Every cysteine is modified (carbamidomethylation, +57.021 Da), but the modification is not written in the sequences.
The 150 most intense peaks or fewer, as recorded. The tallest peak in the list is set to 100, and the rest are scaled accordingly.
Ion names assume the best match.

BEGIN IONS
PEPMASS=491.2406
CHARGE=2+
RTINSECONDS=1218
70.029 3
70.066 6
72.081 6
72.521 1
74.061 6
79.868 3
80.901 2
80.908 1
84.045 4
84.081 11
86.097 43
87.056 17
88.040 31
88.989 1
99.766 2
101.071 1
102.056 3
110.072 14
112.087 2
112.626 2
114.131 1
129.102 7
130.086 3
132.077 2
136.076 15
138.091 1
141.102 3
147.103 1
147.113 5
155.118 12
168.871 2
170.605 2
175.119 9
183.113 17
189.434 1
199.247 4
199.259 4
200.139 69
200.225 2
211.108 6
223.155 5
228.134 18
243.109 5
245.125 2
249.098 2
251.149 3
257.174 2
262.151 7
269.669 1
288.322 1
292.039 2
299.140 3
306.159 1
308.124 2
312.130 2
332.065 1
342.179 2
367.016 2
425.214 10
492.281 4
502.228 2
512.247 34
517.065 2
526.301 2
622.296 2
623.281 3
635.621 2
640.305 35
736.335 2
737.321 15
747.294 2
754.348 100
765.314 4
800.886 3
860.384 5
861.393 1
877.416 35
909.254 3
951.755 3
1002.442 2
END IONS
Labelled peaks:
84.045 Q-NH3 immonium
86.097 L/I immonium
87.056 a1
101.071 Q immonium
112.087 R-NH3 immonium
136.076 Y immonium
175.119 y1
200.139 a2
211.108 b2-NH3
228.134 b2
243.109 internal NQ
245.125 y2-NH3
262.151 y2
342.179 b3
425.214 y3
512.247 y4
622.296 y5-H2O
623.281 y5-NH3
640.305 y5
736.335 y6-H2O
737.321 y6-NH3
754.348 y6
Proposed sequence: NLNQSYSR 99%
Calculated monoisotopic mass: 980.4676 Da | Precursor error: -0.9 ppm | Explained intensity: 61% | Observed mass: 980.467 Da

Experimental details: Derived from Schistosoma mansoni. Digestion was done with trypsin.